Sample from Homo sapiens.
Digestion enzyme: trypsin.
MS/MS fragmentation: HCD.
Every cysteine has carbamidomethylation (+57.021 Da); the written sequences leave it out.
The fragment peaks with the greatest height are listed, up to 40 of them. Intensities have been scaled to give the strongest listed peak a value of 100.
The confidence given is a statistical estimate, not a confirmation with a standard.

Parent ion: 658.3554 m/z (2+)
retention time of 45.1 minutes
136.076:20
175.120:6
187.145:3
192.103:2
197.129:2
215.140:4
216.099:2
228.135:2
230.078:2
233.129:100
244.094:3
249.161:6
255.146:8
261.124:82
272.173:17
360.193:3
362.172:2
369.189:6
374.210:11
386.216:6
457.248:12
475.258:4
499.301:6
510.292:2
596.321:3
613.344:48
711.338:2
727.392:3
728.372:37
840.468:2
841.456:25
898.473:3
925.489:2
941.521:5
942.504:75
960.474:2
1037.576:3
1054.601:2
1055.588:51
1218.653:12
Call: PYITIN[+0.9840]NLNPR - 0.99
Mods: deamidation on N6; Molecular formula: C59H94N16O18; Calculated mass: 1314.6932 Da; Cleavages seen: 10 of 10
Fragment assignments:
| m/z | ion |
|---|---|
| 136.076 | imm(Y) |
| 175.120 | y1 |
| 187.145 | int(IT-28) |
| 197.129 | int(IT-18) |
| 215.140 | int(IT) |
| 228.135 | int(NL) |
| 230.078 | int(N[+0.9840]N) |
| 233.129 | a2 |
| 255.146 | y2-17 |
| 261.124 | b2 |
| 272.173 | y2 |
| 369.189 | y3-17 |
| 374.210 | b3 |
| 386.216 | y3 |
| 457.248 | b4-18 |
| 475.258 | b4 |
| 499.301 | y4 |
| 596.321 | y5-17 |
| 613.344 | y5 |
| 728.372 | y6 |
| 841.456 | y7 |
| 942.504 | y8 |
| 1037.576 | y9-18 |
| 1055.588 | y9 |
| 1218.653 | y10 |